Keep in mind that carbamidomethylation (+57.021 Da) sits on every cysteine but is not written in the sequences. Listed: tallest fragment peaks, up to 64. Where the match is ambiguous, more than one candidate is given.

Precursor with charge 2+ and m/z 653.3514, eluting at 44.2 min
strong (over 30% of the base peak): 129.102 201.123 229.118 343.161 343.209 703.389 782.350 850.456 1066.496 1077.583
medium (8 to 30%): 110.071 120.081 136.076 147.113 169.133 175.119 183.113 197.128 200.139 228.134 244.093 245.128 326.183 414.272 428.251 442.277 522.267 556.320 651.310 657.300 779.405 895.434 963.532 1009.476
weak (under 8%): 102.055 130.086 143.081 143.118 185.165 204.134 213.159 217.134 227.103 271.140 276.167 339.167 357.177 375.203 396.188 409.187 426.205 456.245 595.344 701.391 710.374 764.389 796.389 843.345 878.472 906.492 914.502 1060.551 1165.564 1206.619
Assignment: VENLFFNVPAR
Confidence: very high
PTMs: none
Molecular formula: C61H92N16O16
Monoisotopic mass: 1304.6877 Da
Precursor mass error: +0.4 ppm
Explained intensity: 63%
Cleavages seen: 10 of 10
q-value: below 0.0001
Species: Prevotella intermedia
Order not shown by the fragments: none
Explained peaks:
mz,ion
175.119,y1 +R
343.209,y3 +PA
442.277,y4 +V
556.320,y5 +N
703.389,y6 +F
850.456,y7 +F
963.532,y8 +L
1077.583,y9 +N
1206.619,y10 +E
229.118,b2 +VE
343.161,b3 +N
456.245,b4 +L
1060.551,b9
326.183,y3-NH3
201.123,a2
428.251,a4
169.133,VP-CO internal
197.128,VP internal
200.139,NL-CO internal
228.134,NL internal
244.093,EN internal
339.167,ENL-H2O internal
357.177,ENL internal
375.203,NLF internal
409.187,FFN internal
102.055,imm(E)
120.081,imm(F)
Likely interfering peptide: AAVGNIMEAFER (2+), giving b2 143.081, y4 522.267, y5 651.310, y6 782.350, y7 895.434, y8 1009.476, y9 1066.496, y10 1165.564

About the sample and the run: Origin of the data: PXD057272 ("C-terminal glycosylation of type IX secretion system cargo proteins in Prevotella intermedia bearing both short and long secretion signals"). Taxonomy: Prevotella intermedia ATCC 25611 = DSM 20706. The sample: strain: ATCC 25611; medium: brain-heart infusion and tryptic soy broth with hemin, vitamin K and cysteine; time: 24 h growth. The digestion used trypsin. These spectra were measured on Orbitrap Fusion Lumos.